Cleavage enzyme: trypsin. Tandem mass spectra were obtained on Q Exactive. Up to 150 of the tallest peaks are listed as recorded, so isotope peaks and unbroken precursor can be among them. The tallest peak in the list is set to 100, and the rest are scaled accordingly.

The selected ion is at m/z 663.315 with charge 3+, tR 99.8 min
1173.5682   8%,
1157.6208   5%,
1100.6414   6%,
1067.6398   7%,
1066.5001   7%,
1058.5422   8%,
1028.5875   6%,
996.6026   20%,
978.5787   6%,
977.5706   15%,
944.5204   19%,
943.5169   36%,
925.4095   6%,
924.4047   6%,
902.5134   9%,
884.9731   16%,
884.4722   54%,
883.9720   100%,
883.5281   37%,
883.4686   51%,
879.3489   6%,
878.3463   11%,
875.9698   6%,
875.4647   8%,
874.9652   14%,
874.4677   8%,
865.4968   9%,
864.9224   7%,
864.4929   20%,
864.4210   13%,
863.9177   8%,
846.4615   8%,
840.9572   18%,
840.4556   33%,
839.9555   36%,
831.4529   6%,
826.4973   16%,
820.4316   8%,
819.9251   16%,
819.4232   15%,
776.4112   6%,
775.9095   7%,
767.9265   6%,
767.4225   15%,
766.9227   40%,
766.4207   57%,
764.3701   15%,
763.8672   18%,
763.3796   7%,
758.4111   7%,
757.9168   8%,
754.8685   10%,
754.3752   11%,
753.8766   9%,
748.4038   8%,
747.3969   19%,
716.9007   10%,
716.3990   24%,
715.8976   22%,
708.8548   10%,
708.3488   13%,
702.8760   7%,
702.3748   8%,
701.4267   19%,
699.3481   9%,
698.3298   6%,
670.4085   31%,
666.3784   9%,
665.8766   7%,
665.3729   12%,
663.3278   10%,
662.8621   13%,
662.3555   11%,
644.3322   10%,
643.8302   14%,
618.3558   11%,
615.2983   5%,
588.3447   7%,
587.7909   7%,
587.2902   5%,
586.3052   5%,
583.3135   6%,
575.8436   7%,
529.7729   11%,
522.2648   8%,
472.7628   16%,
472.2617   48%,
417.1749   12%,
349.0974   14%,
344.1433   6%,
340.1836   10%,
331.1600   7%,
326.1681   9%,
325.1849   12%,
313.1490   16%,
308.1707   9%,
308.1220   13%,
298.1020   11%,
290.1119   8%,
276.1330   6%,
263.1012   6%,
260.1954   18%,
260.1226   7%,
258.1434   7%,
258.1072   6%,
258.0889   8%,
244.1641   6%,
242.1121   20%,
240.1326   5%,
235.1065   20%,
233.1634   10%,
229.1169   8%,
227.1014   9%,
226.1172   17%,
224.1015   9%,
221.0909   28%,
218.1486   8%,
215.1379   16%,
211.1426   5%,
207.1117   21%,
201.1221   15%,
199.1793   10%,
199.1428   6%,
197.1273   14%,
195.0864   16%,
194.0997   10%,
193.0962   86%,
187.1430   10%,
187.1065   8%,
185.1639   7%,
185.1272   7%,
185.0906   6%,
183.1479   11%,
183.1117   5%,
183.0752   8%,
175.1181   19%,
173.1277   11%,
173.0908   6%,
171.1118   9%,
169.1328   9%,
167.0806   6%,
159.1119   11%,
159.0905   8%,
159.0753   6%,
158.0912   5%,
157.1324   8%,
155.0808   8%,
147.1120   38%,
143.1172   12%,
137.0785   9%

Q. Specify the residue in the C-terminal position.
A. Lysine [K].

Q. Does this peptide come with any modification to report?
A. Yes. Modification entry: cyclisation to pyroglutamate on the N-terminus.

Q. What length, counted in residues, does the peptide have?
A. It has 17 residues.

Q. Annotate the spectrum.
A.
147.11,y1 +K
618.36,y5
747.40,y6 +E
846.46,y7 +V
943.52,y8 +P
472.26,y8^2
1058.54,y9 +D
529.77,y9^2
1173.57,y10 +D
587.29,y10^2
643.83,y11^2 +L
708.35,y12^2 +E
183.08,b2 +[-17.0265]-QA
298.10,b3 +D
258.14,y2-H2O
699.35,y12-H2O^2
763.38,y13-H2O^2
763.87,y13-NH3^2
155.08,a2
472.76,y8^2+i
587.79,y10^2+i
644.33,y11^2+i
708.85,y12^2+i
748.40,y6+i
764.37,y13-NH3^2+i
944.52,y8+i

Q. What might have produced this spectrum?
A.
#1 [-17.0265]-QADFQELDDPVESRVEK - very high

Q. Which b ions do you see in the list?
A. b2 and b3.